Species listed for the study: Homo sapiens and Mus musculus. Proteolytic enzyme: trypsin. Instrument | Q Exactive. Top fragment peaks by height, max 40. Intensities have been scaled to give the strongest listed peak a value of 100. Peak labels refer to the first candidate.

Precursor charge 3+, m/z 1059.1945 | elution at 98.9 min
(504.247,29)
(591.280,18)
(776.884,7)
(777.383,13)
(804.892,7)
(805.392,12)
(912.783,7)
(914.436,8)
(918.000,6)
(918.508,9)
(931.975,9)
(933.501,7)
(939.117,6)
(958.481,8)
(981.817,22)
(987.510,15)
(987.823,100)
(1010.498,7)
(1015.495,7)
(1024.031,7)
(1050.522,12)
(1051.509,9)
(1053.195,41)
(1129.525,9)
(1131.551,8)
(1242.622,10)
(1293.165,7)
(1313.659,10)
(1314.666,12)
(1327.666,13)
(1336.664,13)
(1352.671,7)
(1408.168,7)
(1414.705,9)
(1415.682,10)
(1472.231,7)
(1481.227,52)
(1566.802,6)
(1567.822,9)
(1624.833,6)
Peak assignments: -
Ranked matches: no reliable match
Observed mass: 3174.562 Da